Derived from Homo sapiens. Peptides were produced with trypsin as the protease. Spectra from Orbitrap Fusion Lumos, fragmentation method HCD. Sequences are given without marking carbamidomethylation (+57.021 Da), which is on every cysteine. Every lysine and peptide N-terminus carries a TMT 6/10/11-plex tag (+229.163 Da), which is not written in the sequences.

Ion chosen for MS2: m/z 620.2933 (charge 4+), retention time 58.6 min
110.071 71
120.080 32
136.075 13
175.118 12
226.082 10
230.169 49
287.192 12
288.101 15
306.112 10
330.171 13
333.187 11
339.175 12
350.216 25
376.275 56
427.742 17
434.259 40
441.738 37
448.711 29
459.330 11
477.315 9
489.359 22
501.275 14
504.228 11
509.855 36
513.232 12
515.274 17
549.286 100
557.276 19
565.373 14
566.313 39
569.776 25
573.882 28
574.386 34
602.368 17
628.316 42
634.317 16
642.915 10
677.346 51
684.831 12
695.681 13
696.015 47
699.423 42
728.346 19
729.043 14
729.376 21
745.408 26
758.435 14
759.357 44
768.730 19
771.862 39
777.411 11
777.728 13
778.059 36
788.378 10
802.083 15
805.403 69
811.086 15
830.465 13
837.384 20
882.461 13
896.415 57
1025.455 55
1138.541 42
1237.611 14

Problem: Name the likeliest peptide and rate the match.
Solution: GFDQQMSSMVIEHMASHGTR, firm

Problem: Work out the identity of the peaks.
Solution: b(3) (549.29), H immonium (110.07), b(5) (805.40), y(8) (896.42), y(9) (1025.46), b(4) (677.35), cleaved tag (230.17), y(7) (759.36), y(6) (628.32), y(10) (1138.54), b(2) (434.26), y(14)^2+ (771.86), F immonium (120.08), y(8)^2+ (448.71), y(10)^2+ (569.78), y(15)^2+ (837.38), y(5) (557.28), y(13)^2+ (728.35), internal-MSS-H2O (288.10), y(11) (1237.61), y(12)^2+ (684.83), y(9)^2+ (513.23), y(1) (175.12), b(1) (287.19), y(3) (333.19), a(5) (777.41), y(9)-H2O^2+ (504.23), b(5)-NH3 (788.38), internal-MSS (306.11)

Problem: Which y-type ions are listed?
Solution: y1, y3, y5, y6, y7, y8, y9, y10, y11, y12, y13, y14 and y15.

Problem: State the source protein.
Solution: Thioredoxin reductase 2, mitochondrial (TXNRD2, Q9NNW7), residues 255 to 274.

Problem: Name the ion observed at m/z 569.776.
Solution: m/z 569.776: y(10)^2+, the last 10 residues (IEHMASHGTR), charge 2+.